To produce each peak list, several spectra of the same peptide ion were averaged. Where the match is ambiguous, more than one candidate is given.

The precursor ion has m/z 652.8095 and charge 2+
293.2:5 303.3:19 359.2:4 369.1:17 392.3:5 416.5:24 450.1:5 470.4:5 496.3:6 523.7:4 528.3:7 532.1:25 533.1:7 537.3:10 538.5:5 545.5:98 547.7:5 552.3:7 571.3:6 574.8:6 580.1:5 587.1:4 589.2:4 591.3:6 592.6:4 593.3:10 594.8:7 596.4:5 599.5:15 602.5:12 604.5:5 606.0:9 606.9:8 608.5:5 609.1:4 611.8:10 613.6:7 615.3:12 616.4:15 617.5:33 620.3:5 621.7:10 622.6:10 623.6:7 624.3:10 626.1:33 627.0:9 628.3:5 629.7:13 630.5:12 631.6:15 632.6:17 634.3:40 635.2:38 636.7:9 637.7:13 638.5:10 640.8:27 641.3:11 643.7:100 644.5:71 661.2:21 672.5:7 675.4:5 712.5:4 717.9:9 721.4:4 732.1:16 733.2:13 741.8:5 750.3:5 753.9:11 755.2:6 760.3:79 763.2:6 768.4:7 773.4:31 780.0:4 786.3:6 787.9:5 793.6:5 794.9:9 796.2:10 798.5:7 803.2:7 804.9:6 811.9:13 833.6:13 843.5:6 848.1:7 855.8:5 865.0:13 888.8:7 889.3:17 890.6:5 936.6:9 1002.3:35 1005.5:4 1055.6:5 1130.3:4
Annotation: y2 +QR 303.3; y4 +EI 545.5; y6 +EV 773.4; y7 +Y 936.6; b3 +Q(-17.03)EQ 369.1; b4 +Y 532.1; b5 +E 661.2; b6 +V 760.3; b7 +E 889.3; b8 +I 1002.3; y4-NH3 528.3; parent-H2O^2+ 643.7; b4 13C 533.1
Match: Q(-17.03)EQYEVEIQR (confidence 99%)
Elemental formula: C56H85N15O21
Calculated monoisotopic mass: 1303.6044 Da
Intensity explained: 34%
Backbone bonds with an ion: 6 of 9
Protein: GRIP domain-containing protein C119.12 (SPBC119.12, O42903)
Location: 202-211
Residues the ladder does not order: Q1-Q3, Q9-R10

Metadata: organism=Schizosaccharomyces pombe. The experiment used CID for fragmentation. Low-resolution MS/MS; allow 0.5 m/z on fragment masses.